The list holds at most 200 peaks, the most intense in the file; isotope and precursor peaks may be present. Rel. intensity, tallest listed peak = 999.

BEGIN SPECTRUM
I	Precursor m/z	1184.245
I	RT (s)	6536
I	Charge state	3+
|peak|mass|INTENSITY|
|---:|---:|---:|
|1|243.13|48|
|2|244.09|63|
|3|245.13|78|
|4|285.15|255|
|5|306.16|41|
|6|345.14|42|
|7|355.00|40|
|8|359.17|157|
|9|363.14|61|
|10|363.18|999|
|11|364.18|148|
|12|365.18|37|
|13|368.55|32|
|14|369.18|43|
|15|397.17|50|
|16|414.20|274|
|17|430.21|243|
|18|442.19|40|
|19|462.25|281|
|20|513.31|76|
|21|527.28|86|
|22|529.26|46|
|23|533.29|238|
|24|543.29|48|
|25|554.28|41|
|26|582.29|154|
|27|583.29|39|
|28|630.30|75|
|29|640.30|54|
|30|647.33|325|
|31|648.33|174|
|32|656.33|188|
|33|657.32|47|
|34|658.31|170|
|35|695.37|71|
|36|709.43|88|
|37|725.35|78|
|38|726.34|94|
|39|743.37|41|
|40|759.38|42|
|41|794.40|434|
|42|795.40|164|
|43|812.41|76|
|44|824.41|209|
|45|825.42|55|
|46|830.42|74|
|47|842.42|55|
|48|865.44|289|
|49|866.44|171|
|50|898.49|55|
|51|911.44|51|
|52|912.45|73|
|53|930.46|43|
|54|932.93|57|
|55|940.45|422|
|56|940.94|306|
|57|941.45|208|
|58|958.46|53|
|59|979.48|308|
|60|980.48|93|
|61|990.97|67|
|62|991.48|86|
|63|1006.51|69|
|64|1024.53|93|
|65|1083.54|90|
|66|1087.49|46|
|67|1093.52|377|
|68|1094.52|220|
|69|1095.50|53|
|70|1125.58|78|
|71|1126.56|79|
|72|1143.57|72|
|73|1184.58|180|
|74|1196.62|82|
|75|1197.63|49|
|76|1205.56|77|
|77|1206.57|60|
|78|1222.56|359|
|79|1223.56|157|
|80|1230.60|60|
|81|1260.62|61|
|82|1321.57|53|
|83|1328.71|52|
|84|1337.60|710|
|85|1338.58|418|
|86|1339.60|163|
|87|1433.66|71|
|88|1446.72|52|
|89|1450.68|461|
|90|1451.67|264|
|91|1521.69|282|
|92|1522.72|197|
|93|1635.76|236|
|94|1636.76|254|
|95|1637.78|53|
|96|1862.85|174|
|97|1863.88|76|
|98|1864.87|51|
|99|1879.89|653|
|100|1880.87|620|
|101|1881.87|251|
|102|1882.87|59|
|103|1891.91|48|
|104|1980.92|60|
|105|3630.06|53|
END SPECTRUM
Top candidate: NGLELESVSLTALDQTPFNALDENNAFNAVGMR, almost certain, 99%
PTMs: none
Chemical formula: C152H240N42O54S
Monoisotopic mass: 3549.7046 Da
Intensity explained: 73%
Backbone bonds with an ion: 23 of 32
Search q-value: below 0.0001
Protein match: Band 7 protein (Pden_4673, A1BB40)
Protein positions: 170-202
Organism: Paracoccus denitrificans
Peak labels: {"243.13": "int(LE)", "244.09": "int(DQ)", "245.13": "int(PF)", "285.15": "b3", "306.16": "y2", "345.14": "int(DQT)", "359.17": "int(PFN)", "363.18": "y3", "364.18": "y3 13C", "365.18": "y3 13C2", "397.17": "b4-NH3", "414.20": "b4", "430.21": "int(PFNA)", "442.19": "int(DQTP)", "462.25": "y4", "527.28": "b5", "533.29": "y5", "543.29": "int(PFNAL)", "630.30": "y6-NH3", "647.33": "y6", "648.33": "y6 13C", "656.33": "b6", "725.35": "b7-H2O", "726.34": "b7-NH3", "743.37": "b7", "794.40": "y7", "795.40": "y7 13C", "824.41": "b8-H2O", "825.42": "b8-H2O 13C", "842.42": "b8", "865.44": "y8", "866.44": "y8 13C", "911.44": "b9-H2O", "940.45": "y17(2+)", "940.94": "y17(2+) 13C", "941.45": "y17(2+) 13C2", "979.48": "y9", "980.48": "y9 13C", "990.97": "y18(2+)", "991.48": "y18(2+) 13C", "1024.53": "b10-H2O", "1093.52": "y10", "1094.52": "y10 13C", "1125.58": "b11-H2O", "1126.56": "b11-NH3", "1143.57": "b11", "1196.62": "b12-H2O", "1222.56": "y11", "1223.56": "y11 13C", "1337.60": "y12", "1433.66": "y13-NH3", "1450.68": "y13", "1451.67": "y13 13C", "1521.69": "y14", "1635.76": "y15", "1636.76": "y15 13C", "1862.85": "y17-NH3", "1879.89": "y17", "1980.92": "y18"}
Another precursor seems to contribute: TYIVDFDLGLFGSDDPVPQLR/2 at m/z 1184.10, with y4 513.31, y6 709.43, y10 1083.54, y11 1230.60

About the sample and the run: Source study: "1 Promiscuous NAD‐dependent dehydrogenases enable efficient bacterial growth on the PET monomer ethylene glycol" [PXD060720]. Material from Paracoccus denitrificans SD1 was analysed. The sample: material: cells. Digestion of the proteins employed trypsin. The mass spectrometer used was Orbitrap Exploris 480, with HCD as the fragmentation method.